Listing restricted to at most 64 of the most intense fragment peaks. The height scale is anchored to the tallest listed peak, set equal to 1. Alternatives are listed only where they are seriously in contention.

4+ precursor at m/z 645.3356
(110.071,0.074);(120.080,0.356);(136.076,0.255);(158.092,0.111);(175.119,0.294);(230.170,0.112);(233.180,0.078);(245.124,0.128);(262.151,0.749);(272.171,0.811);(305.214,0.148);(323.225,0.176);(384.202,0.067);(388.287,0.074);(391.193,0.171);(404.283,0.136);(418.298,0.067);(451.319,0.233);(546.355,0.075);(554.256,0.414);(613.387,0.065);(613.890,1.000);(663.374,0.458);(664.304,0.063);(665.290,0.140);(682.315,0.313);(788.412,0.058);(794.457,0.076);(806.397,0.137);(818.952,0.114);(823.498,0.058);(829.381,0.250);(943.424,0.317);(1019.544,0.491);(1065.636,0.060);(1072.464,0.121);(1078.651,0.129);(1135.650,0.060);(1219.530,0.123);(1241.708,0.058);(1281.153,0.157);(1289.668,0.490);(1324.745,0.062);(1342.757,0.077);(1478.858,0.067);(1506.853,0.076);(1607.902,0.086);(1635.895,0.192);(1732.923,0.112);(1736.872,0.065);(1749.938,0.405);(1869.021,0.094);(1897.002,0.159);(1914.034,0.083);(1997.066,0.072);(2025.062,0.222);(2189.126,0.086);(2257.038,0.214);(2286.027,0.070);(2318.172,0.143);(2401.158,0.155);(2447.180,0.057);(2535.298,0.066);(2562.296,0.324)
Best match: (+304.21)-RSDK(+304.21)YTFENFQYESR (confident, 99%)
Modified residues: a TMTpro tag on the N-terminus and a TMTpro tag on K4
Mass error: +0.9 ppm
Cleavages seen: 10 of 14
Order not shown by the fragments: R1-D3, K4-T6
Assignments: 175.12: y(1); 262.15: y(2); 391.19: y(3); 554.26: y(4); 682.32: y(5); 829.38: y(6); 943.42: y(7); 1072.46: y(8); 1219.53: y(9); 663.37: b(3); 1506.85: b(7); 1635.90: b(8); 1749.94: b(9); 1897.00: b(10); 2025.06: b(11); 158.09: y(1)-NH3; 245.12: y(2)-NH3; 664.30: y(5)-H2O; 665.29: y(5)-NH3; 1078.65: b(4)-NH3; 1241.71: b(5)-NH3; 1342.76: b(6)-NH3; 1732.92: b(9)-NH3; 1478.86: a(7); 1607.90: a(8); 1869.02: a(10); 1997.07: a(11); 1289.67: p^2; 120.08: imm F; 136.08: imm Y; 305.21: intact tag

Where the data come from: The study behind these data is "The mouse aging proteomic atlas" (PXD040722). Sample organism: Mus musculus. enzyme=trypsin. Source instrument: Orbitrap Fusion Lumos.